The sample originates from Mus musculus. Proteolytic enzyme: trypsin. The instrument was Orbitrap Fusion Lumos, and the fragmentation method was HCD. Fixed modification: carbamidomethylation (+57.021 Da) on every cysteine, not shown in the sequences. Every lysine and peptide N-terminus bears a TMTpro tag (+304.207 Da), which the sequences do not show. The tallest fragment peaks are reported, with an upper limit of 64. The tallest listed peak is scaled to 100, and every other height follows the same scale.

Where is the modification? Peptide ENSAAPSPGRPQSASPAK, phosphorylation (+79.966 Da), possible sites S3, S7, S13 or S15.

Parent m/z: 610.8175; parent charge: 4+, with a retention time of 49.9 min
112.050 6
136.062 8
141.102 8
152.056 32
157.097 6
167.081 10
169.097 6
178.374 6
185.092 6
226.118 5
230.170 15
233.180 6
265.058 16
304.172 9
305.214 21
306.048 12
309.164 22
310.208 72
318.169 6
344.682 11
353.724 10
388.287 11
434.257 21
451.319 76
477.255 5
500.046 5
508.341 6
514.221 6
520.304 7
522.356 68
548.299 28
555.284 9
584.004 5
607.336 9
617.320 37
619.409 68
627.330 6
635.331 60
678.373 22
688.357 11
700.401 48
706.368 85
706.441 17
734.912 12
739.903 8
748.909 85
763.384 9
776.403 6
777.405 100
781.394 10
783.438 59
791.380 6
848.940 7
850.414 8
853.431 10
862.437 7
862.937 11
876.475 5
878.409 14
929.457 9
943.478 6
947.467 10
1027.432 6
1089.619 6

The modification is assigned to S7: ENSAAPS[+79.9663]PGRPQSASPAK. Judged by b_3 at 635.331, b_4 at 706.368 and b_5 at 777.405, the fit is to S7 and not to S3. S7 accounts for y_11 2+ at 700.401 and y_8 at 1089.619, which S13 cannot do. Compatible with y_4 2+ at 353.724, y_11 2+ at 700.401 and y_4 at 706.441: S7. Not compatible: S15.

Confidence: 99%
Fragment assignments: int AP-CO 141.102, int SP-CO 157.097, int SP-H2O 167.081, int AP 169.097, int SP 185.092, int PQ 226.118, int PS[+79.9663] 265.058, tag ion 305.214, y_3 2+ 310.208, y_4 2+ 353.724, b_1 434.257, y_1 451.319, a_2 520.304, y_2 522.356, b_2 548.299, y_13 3+ 555.284, a_3 607.336, b_3-H2O 617.320, y_3 619.409, b_10-H3PO4 2+ 627.330, b_3 635.331, a_4 678.373, b_4-H2O 688.357, y_11 2+ 700.401, b_4 706.368, y_4 706.441, y_12-H3PO4 2+ 734.912, b_5 777.405, y_13-H3PO4 2+ 783.438, b_15-H3PO4 2+ 862.437, b_15-H3PO4 2+ isotope 862.937, b_7-H3PO4 943.478, y_8 1089.619